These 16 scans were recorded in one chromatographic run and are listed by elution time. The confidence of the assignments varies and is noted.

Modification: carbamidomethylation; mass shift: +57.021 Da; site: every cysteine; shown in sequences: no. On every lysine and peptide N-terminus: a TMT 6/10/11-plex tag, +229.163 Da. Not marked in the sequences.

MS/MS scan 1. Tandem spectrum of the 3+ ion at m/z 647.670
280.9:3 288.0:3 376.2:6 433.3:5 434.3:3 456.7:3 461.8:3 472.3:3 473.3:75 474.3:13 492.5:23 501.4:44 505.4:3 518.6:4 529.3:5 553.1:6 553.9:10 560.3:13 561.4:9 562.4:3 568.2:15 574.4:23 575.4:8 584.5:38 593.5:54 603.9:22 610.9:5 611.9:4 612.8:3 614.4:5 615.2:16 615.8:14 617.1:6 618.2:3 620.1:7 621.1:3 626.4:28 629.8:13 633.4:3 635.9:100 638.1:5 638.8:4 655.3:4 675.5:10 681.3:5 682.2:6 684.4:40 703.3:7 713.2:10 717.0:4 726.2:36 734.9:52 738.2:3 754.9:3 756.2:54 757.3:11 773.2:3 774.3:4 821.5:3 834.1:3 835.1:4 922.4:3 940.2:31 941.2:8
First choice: AED(-h2o)GATPSPSNETPK
Certainty: 65%
Alternative assignments: AE(-h2o)DGATPSPSNETPK (20%); another sequence or form (15%)
Labelled peaks under the best match: 376.2 y1; 473.3 y2; 574.4 y3; 703.3 y4; 501.4 y7 2+; 593.5 y9 2+; 655.3 b5; 684.4 b12 2+; 734.9 b13 2+; 492.5 y7-H2O 2+; 553.9 b10-H2O 2+; 675.5 b12-H2O 2+; 726.2 b13-H2O 2+; 584.5 b4 or y9-H2O 2+; 756.2 b6 or y13 2+; 474.3 y2 isotope; 575.4 y3 isotope

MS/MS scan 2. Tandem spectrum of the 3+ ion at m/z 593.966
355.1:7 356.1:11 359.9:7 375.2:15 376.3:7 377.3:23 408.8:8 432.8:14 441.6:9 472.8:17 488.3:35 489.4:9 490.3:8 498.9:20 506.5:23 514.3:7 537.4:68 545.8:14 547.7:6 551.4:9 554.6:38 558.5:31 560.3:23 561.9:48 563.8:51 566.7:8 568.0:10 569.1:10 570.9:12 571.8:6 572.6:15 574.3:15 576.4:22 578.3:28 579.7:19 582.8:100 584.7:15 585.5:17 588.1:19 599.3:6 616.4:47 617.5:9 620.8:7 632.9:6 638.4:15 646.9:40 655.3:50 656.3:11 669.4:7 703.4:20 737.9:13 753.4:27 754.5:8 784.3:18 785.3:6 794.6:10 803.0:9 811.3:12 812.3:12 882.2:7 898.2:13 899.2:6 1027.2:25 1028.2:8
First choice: VDND(-h2o)ENEHQLSLR
Certainty: 45%
Alternative assignments: VD(-h2o)NDENEHQLSLR (40%); another sequence or form (15%)
Labelled peaks under the best match: 375.2 y3; 488.3 y4; 616.4 y5; 753.4 y6; 377.3 y6 2+; 441.6 y7 2+; 498.9 y8 2+; 655.3 b4; 784.3 b5; 514.3 b7 2+; 582.8 b8 2+; 646.9 b9 2+; 703.4 b10 2+; 599.3 y5-NH3; 737.9 b11-H2O 2+; 588.1 p-H2O 3+; 489.4 y4 isotope; 617.5 y5 isotope; 656.3 b4 isotope; 754.5 y6 isotope; 785.3 b5 isotope

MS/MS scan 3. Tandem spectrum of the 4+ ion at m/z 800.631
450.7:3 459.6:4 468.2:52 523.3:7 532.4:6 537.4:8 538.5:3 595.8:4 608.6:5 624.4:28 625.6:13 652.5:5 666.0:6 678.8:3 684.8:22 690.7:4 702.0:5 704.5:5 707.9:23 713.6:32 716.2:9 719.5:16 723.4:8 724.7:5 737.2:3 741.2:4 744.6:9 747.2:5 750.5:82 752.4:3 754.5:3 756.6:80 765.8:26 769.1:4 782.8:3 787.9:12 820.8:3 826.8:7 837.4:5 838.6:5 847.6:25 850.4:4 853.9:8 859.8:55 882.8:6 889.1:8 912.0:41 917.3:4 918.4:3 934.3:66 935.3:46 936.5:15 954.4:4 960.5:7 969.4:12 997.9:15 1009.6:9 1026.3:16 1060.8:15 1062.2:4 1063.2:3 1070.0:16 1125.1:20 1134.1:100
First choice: EHAN(deam)DQQHIQVYENGGSQPNVSSQFR
Certainty: 70%
Alternative assignments: EHANDQ(deam)QHIQVYENGGSQPNVSSQFR (10%); EHANDQQ(deam)HIQVYENGGSQPNVSSQFR (10%)
Labelled peaks under the best match: 537.4 y4; 624.4 y5; 723.4 y6; 837.4 y7; 934.3 y8; 765.8 b11 2+; 847.6 b12 2+; 912.0 b13 2+; 969.4 b14 2+; 997.9 b15 2+; 1026.3 b16 2+; 713.6 b17 3+; 859.8 b21 3+; 1060.8 b17-H2O 2+; 468.2 a2; 538.5 y4 isotope; 625.6 y5 isotope; 935.3 y8 isotope

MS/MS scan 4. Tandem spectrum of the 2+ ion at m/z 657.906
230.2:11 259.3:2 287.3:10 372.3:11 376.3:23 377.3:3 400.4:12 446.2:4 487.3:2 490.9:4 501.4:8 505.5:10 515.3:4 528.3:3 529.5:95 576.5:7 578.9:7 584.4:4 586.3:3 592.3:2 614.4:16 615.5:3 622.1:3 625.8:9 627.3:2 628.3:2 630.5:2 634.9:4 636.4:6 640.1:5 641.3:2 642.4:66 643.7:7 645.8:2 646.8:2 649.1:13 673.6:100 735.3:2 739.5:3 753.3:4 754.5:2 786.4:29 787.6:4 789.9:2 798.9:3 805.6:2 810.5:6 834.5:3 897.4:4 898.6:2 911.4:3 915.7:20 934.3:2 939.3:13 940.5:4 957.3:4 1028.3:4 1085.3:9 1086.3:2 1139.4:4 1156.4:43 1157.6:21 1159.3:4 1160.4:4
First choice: GIEIPAEK
Certainty: 99%
Alternative assignments: none
Intensity explained: 66%
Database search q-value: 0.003
Labelled peaks: 376.3 y1; 505.5 y2; 576.5 y3; 673.6 y4; 786.4 y5; 915.7 y6; 287.3 b1; 400.4 b2; 529.5 b3; 642.4 b4; 739.5 b5; 810.5 b6; 487.3 y2-H2O; 898.6 y6-NH3; 259.3 a1; 372.3 a2; 501.4 a3; 614.4 a4; 649.1 p-H2O 2+; 377.3 y1 isotope; 787.6 y5 isotope

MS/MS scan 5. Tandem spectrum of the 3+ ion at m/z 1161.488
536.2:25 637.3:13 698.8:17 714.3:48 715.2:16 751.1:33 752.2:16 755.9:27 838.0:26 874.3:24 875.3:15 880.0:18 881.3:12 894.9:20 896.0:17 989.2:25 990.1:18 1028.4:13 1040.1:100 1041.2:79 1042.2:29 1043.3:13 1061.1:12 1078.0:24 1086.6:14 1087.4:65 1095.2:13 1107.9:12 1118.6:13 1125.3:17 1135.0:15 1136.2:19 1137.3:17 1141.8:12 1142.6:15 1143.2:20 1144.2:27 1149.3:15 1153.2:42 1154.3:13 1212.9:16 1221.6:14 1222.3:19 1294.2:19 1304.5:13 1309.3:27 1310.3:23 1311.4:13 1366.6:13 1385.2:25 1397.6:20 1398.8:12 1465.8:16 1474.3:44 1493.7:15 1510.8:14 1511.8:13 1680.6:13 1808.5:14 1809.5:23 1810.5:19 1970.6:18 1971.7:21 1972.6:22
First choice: unassigned

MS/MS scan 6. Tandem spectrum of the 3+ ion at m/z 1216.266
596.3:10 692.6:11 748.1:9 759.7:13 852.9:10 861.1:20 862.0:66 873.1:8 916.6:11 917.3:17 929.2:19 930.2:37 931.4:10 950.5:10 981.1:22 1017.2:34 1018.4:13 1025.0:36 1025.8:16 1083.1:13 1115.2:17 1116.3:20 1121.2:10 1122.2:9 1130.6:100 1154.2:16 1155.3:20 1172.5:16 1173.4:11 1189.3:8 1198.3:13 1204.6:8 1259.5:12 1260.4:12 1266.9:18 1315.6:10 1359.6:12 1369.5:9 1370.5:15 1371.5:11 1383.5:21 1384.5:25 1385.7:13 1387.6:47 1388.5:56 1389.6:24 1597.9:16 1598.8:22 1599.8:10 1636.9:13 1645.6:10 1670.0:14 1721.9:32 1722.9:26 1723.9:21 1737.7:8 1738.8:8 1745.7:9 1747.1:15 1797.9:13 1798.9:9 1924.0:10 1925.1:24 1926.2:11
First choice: QTNNQNWGSQPIAQQPLQGGDHSGN(deam)YGYK
Certainty: 60%
Alternative assignments: QTNNQNWGSQPIAQQPLQ(deam)GGDHSGNYGYK (15%); QTNNQNWGSQPIAQ(deam)QPLQGGDHSGNYGYK (5%); another sequence or form (20%)
Labelled peaks under the best match: 596.3 y3; 1018.4 y7; 1155.3 y8; 1384.5 y11; 862.0 y14 2+; 1130.6 y19 2+; 1266.9 y22 2+; 1645.6 y28 2+; 929.2 b6; 1115.2 b7; 1172.5 b8; 1259.5 b9; 1387.6 b10; 1597.9 b12; 1189.3 b20 2+; 1315.6 b22 2+; 1369.5 b10-H2O; 1370.5 b10-NH3; 1359.6 y23 2+ or a10; 1173.4 b8 isotope; 1260.4 b9 isotope; 1371.5 b10-NH3 isotope; 1385.7 y11 isotope

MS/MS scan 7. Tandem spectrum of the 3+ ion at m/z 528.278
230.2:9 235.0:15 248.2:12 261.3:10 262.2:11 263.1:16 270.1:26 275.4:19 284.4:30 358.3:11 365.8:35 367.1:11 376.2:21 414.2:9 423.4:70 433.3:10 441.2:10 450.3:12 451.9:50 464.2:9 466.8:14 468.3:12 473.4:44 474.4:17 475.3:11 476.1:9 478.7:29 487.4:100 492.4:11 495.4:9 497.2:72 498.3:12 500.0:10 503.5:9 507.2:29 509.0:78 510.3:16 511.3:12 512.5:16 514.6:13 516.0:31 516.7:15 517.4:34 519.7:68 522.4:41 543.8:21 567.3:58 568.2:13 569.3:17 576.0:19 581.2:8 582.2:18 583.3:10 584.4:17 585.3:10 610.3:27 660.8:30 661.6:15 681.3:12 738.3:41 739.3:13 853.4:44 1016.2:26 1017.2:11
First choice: HTVYDGALPHPF
Certainty: 99%
Alternative assignments: none
Intensity explained: 55%
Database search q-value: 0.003
Labelled peaks: 263.1 y2; 497.2 y4; 610.3 y5; 681.3 y6; 738.3 y7; 853.4 y8; 509.0 y9 2+; 367.1 b1; 468.3 b2; 567.3 b3; 284.4 b3 2+; 365.8 b4 2+; 423.4 b5 2+; 451.9 b6 2+; 487.4 b7 2+; 543.8 b8 2+; 660.8 b10 2+; 473.4 b11 3+; 522.4 p-H2O 3+; 498.3 y4 isotope; 568.2 b3 isotope; 739.3 y7 isotope

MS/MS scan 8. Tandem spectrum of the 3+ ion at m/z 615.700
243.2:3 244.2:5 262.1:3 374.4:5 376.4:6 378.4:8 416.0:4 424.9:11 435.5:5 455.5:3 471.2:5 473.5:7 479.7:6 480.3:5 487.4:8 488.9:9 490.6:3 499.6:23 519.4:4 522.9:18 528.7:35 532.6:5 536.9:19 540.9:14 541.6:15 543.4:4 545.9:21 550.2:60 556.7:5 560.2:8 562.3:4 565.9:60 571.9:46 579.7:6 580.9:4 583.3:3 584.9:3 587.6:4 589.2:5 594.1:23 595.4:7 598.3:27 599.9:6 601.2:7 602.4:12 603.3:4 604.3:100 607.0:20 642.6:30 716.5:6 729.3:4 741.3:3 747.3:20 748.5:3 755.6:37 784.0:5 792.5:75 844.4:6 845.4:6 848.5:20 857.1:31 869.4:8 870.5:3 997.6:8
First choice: VLTVINQTQKEN
Certainty: 99%
Alternative assignments: none
Intensity explained: 45%
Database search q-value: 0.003
Labelled peaks: 262.1 y2; 747.3 y4; 848.5 y5; 424.9 y5 2+; 488.9 y6 2+; 545.9 y7 2+; 543.4 b3; 642.6 b4; 755.6 b5; 378.4 b5 2+; 869.4 b6; 435.5 b6 2+; 997.6 b7; 499.6 b7 2+; 550.2 b8 2+; 792.5 b10 2+; 857.1 b11 2+; 536.9 y7-H2O 2+; 540.9 b8-H2O 2+; 602.4 y8 2+ or y3-NH3; 748.5 y4 isotope; 870.5 b6 isotope

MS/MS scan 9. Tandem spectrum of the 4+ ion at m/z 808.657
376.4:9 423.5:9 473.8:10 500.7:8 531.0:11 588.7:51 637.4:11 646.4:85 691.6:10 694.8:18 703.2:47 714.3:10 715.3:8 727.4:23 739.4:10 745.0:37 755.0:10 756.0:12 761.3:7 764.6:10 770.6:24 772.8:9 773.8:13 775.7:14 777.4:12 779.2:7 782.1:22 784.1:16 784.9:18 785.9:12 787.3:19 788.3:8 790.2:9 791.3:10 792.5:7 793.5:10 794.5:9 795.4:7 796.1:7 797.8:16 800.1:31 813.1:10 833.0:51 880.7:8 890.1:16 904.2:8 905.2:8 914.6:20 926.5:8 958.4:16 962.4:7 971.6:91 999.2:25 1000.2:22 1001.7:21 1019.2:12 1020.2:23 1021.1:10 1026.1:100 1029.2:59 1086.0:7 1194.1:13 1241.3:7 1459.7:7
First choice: EKETNDDNYGPGPSLRPPN(deam)VACWR
Certainty: 70%
Alternative assignments: another sequence or form (30%)
Labelled peaks: 500.7 y8 2+; 727.4 y12 2+; 756.0 y13 2+; 833.0 y15 2+; 914.6 y16 2+; 971.6 y17 2+; 1029.2 y18 2+; 1194.1 y21 2+; 423.5 b3 2+; 473.8 b4 2+; 588.7 b6 2+; 703.2 b8 2+; 813.1 b10 2+; 890.1 b12 2+; 745.0 b16 3+; 777.4 b17 3+; 962.4 y17-H2O 2+; 1020.2 y18-H2O 2+ or b23 3+

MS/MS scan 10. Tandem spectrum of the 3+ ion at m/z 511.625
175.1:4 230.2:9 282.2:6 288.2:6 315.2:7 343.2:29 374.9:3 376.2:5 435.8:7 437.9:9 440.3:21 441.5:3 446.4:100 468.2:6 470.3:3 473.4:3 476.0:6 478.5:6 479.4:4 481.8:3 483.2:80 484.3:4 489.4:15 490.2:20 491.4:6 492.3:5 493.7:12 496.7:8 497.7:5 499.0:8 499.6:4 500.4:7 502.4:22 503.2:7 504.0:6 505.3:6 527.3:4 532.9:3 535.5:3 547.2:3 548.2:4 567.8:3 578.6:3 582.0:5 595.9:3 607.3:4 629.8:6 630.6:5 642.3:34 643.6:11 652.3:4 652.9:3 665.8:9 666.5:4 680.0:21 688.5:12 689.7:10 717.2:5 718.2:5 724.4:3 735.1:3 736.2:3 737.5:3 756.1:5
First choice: ILADAAAEGVPVR with a sodium ion in place of a proton (+21.982 Da); the site is not settled
Certainty: 40%
Alternative assignments: another sequence or form (60%)
Labelled peaks: 175.1 y1; 470.3 y4; 446.4 y9 2+; 343.2 b1; 642.3 b4; 680.0 b12 2+

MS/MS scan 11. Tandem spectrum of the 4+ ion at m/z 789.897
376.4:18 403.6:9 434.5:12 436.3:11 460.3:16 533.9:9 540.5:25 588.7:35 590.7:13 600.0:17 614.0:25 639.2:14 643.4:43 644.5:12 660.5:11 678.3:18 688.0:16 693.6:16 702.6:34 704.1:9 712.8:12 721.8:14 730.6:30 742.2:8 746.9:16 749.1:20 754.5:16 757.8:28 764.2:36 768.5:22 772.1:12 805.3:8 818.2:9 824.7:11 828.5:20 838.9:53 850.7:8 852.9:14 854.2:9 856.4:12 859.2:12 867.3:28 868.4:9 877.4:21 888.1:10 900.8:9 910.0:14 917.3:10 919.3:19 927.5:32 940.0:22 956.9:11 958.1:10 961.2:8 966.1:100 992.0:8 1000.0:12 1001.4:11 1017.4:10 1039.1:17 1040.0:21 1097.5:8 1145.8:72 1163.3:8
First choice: D(-h2o)GSGDSHPDFPEDADIDLKDVDK
Certainty: 40%
Alternative assignments: DGSGD(-h2o)SHPDFPEDADIDLKDVDK (40%); DGS(-h2o)GDSHPDFPEDADIDLKDVDK (5%); another sequence or form (15%)
Labelled peaks under the best match: 376.4 y1; 588.7 y6 2+; 702.6 y8 2+; 966.1 y13 2+; 1040.0 y14 2+; 1097.5 y15 2+; 1145.8 y16 2+; 764.2 y16 3+; 838.9 y18 3+; 643.4 b5; 730.6 b6; 434.5 b7 2+; 540.5 b9 2+; 614.0 b10 2+; 877.4 b15 2+ or y19 3+; 644.5 b5 isotope

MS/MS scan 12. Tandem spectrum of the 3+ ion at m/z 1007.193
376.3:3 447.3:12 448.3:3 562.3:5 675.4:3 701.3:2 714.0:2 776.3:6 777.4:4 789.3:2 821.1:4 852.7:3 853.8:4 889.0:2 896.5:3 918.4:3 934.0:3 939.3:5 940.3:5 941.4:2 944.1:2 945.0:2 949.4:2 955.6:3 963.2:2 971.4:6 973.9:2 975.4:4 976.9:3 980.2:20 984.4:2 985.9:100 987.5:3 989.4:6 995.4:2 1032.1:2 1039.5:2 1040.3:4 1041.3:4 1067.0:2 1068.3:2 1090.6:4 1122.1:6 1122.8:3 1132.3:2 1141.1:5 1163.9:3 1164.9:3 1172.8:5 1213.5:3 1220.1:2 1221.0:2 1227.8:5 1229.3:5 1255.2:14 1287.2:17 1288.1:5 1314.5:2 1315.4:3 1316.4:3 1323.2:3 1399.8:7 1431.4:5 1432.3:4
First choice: GM(ox)TRPLSTLISSSQSCQYTLDAK picked at isotope +1
Certainty: 50%
Alternative assignments: GM(ox)TR(cit)PLSTLISSSQSCQYTLDAK (30%); another sequence or form (20%)
Labelled peaks under the best match: 376.3 y1; 447.3 y2; 562.3 y3; 675.4 y4; 1314.5 y9; 896.5 b15 2+; 1122.1 b18 2+; 1172.8 b19 2+; 1229.3 b20 2+; 448.3 y2 isotope

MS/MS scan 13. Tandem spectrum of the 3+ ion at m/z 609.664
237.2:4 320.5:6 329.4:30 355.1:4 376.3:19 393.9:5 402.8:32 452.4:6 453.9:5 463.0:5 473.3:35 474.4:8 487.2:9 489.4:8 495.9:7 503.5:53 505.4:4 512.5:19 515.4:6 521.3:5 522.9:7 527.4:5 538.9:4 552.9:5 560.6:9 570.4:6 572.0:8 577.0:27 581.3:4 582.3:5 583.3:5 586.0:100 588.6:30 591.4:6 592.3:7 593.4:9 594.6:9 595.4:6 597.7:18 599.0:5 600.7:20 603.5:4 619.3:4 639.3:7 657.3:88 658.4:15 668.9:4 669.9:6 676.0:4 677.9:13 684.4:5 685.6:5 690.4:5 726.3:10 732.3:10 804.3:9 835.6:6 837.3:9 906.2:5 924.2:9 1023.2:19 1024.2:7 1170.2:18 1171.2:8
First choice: IMN(deam)TFSVM(ox)PSPK
Certainty: 90%
Alternative assignments: none
Intensity explained: 65%
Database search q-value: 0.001
Labelled peaks: 376.3 y1; 473.3 y2; 237.2 y2 2+; 657.3 y4; 329.4 y4 2+; 804.3 y5; 402.8 y5 2+; 452.4 y6 2+; 495.9 y7 2+; 690.4 b4; 837.3 b5; 924.2 b6; 1023.2 b7; 512.5 b7 2+; 1170.2 b8; 586.0 b8 2+; 677.9 b10 2+; 726.3 b11 2+; 639.3 y4-H2O; 503.5 b7-H2O 2+; 487.2 y7-NH3 2+ or y7-H2O 2+; 474.4 y2 isotope; 658.4 y4 isotope; 1024.2 b7 isotope; 1171.2 b8 isotope

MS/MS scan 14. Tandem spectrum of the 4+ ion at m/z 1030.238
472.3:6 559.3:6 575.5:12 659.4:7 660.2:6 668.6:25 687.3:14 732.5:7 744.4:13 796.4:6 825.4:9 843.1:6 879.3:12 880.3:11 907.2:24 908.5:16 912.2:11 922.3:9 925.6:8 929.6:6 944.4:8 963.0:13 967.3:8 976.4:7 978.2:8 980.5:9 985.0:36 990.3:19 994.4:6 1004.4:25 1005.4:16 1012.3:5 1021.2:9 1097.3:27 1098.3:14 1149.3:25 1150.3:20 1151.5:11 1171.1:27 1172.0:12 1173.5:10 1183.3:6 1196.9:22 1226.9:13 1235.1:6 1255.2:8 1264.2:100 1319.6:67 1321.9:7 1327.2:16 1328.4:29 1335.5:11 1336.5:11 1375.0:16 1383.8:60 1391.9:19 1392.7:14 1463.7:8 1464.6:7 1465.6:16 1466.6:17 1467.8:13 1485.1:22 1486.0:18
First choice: NQSQGYNQWQQGQ(deam)FWGQKPWSQHYHQGYY
Certainty: 40%
Alternative assignments: NQSQGYNQWQQGQFWGQKPWSQHYHQGYY picked at isotope +1 (20%); NQSQGYNQWQQ(deam)GQFWGQKPWSQHYHQGYY (15%); another sequence or form (25%)
Labelled peaks under the best match: 967.3 y7; 1465.6 y11; 1097.3 y15 2+; 1171.1 y16 2+; 1264.2 y18 2+; 843.1 y18 3+; 1328.4 y19 2+; 1391.9 y20 2+; 1485.1 y21 2+; 472.3 b2; 559.3 b3; 687.3 b4; 744.4 b5; 907.2 b6; 1021.2 b7; 1149.3 b8; 1335.5 b9; 1463.7 b10; 963.0 b14 2+; 1327.2 b18 2+; 1196.9 b25 3+; 879.3 a6; 1004.4 y14 2+ or b7-NH3; 1319.6 y19-NH3 2+ or y19-H2O 2+; 1150.3 b8 isotope; 1336.5 b9 isotope; 1464.6 b10 isotope; 1466.6 y11 isotope

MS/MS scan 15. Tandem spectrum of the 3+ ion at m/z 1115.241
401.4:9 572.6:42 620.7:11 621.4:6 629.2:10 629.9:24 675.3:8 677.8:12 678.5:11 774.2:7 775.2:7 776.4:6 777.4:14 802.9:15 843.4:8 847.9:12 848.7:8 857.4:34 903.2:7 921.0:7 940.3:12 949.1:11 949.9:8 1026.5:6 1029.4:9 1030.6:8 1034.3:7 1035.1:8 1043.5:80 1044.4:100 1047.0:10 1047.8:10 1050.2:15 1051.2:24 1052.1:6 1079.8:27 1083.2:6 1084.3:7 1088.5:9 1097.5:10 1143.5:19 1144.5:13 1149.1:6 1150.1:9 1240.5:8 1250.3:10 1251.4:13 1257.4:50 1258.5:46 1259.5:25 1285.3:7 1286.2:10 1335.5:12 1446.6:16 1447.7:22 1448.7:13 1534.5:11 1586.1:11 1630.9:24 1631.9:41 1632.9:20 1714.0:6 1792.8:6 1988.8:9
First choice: VKDINDNPPTCPSPVTVFEVQENER picked at isotope +1
Certainty: 95%
Alternative assignments: none
Intensity explained: 45%
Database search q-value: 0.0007
Labelled peaks: 774.2 y6; 903.2 y7; 1050.2 y8; 1250.3 y10; 1446.6 y12; 1988.8 y17; 1043.5 y18 2+; 401.4 b3 2+; 1143.5 b6; 572.6 b6 2+; 1257.4 b7; 629.2 b7 2+; 677.8 b8 2+; 857.4 b11 2+; 949.1 b13 2+; 1047.0 b15 2+; 1097.5 b16 2+; 1285.3 b19 2+; 1034.3 y18-H2O 2+; 1240.5 b7-NH3; 1792.8 b12-NH3; 1088.5 b16-H2O 2+; 675.3 y5 or y11 2+; 940.3 b13-NH3 2+ or b13-H2O 2+; 1144.5 b6 isotope; 1258.5 b7 isotope

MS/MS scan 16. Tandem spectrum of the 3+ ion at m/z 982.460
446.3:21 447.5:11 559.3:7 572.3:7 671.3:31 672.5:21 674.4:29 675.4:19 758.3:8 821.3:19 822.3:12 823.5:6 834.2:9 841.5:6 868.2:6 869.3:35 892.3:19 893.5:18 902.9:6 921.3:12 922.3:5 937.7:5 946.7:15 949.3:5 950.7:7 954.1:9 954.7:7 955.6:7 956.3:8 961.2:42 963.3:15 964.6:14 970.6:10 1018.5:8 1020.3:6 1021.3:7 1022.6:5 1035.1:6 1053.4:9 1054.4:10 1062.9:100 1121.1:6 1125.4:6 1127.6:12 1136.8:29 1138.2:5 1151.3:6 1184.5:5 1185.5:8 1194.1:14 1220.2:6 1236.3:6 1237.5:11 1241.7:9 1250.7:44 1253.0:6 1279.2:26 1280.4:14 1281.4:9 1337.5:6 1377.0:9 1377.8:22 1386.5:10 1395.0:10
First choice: DNIVSYN(deam)DEGGGEEDTQAFDIGTLR
Certainty: 85%
Alternative assignments: another sequence or form (15%)
Intensity explained: 52%
Labelled peaks: 446.3 y4; 559.3 y5; 674.4 y6; 821.3 y7; 892.3 y8; 1020.3 y9; 1236.3 y11; 955.6 y18 2+; 572.3 b3; 671.3 b4; 758.3 b5; 921.3 b6; 1151.3 b8; 1337.5 b10; 963.3 b16 2+; 1062.9 b18 2+; 1136.8 b19 2+; 1194.1 b20 2+; 1250.7 b21 2+; 1279.2 b22 2+; 1386.5 b24 2+; 1127.6 b19-H2O 2+; 1377.0 b24-H2O 2+; 822.3 y7 isotope; 922.3 b6 isotope

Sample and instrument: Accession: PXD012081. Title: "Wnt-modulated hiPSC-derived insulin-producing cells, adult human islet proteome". organism=Homo sapiens. Protein digestion was performed with trypsin. Spectra from Orbitrap Fusion, fragmentation method CID. Fragment m/z values are accurate only to about 0.5.